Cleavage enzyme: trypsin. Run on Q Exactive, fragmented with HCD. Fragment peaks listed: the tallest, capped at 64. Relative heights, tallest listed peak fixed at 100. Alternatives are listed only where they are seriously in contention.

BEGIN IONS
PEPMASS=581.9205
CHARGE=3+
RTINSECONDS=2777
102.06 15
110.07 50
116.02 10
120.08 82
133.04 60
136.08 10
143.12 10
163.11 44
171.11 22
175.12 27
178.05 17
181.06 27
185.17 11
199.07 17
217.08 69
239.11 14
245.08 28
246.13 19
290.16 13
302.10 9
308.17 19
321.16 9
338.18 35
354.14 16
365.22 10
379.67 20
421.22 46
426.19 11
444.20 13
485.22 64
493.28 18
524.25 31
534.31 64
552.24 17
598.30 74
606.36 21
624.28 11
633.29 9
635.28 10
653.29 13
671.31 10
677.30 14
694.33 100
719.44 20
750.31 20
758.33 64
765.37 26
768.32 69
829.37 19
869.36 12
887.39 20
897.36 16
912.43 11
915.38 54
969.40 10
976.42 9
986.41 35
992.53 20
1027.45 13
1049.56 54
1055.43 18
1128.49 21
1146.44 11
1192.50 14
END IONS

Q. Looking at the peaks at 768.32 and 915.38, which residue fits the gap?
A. The gap equals 147.06 and corresponds to phenylalanine (F), which has a residue mass of 147.07.

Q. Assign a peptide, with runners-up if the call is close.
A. DEGLHTDFAC[Carbamidomethyl]LM[Oxidation]YR
Posterior probability: 99%

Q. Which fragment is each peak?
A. y1 +R at 175.12; y2 +Y at 338.18; y3 +M[Oxidation] at 485.22; y4 +L at 598.30; y5 +C[Carbamidomethyl] at 758.33; y5 2+ at 379.67; y6 +A at 829.37; y7 +F at 976.42; y9 +TD at 1192.50; b2 +DE at 245.08; b3 +G at 302.10; b5 +LH at 552.24; b6 +T at 653.29; b7 +D at 768.32; b8 +F at 915.38; b9 +A at 986.41; b10 +C[Carbamidomethyl] at 1146.44; y2-NH3 at 321.16; y3-CH4SO at 421.22; y4-CH4SO at 534.31; y5-CH4SO at 694.33; y6-CH4SO at 765.37; y7-CH4SO at 912.43; b6-H2O at 635.28; b7-H2O at 750.31; b8-H2O at 897.36; a2 at 217.08; a5 at 524.25; a8 at 887.39; int HT at 239.11; int GLH at 308.17; int HTD at 354.14; imm. E at 102.06; imm. H at 110.07; imm. F at 120.08; imm. C(cam) at 133.04; imm. Y at 136.08
Another precursor seems to contribute: LGGSEIIQFAK, charge 2, m/z 581.83; its peaks: b2 at 171.11; y3 at 365.22; y4 at 493.28; y5 at 606.36; y6 at 719.44; y10 at 1049.56